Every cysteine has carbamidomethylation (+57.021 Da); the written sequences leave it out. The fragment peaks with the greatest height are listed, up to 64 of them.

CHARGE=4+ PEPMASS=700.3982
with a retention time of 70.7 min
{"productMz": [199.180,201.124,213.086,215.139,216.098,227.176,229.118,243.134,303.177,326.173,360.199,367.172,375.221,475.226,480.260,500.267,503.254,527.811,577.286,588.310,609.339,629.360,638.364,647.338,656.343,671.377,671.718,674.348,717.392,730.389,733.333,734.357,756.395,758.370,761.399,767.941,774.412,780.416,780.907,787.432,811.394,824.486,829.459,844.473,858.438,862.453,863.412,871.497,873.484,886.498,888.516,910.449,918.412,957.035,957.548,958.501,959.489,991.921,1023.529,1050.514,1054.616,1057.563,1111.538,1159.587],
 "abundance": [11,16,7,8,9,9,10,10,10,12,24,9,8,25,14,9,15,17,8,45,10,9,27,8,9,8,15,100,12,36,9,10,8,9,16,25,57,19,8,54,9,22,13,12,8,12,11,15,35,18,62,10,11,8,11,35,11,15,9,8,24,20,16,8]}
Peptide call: GATHLYDVVIRPLVIQHVLPGSSQAK - 90%
Share of listed intensity explained: 37% | Bonds covered: 9 of 25 | Protein match: C2 domain-containing protein (Esi_0188_0034, D7FPC3) | Location: 139-164 | Order taken from the database: G1-H4, Y6-V14, G21-K26
Identified fragments: 201.124 (y2-NH3), 367.172 (b4), 480.260 (b5), 503.254 (y5-NH3), 577.286 (y6), 638.364 (b17 3+), 656.343 (y7-H2O), 671.377 (b18 3+), 674.348 (y7), 767.941 (b14 2+), 787.432 (y8), 824.486 (b15 2+), 886.498 (y9), 888.516 (b16 2+), 957.035 (b17 2+), 1054.616 (b19-NH3 2+)

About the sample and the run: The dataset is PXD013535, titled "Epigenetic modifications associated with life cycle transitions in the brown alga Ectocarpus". Derived from Ectocarpus siliculosus. Experimental condition: strain: Ec32; material: histones from isolated nuclei; extract: acid-extracted histones, SDS-PAGE gel band, protease digest. Digestion of the proteins employed trypsin. Instrument used: Q Exactive HF-X. Fragmentation used: HCD.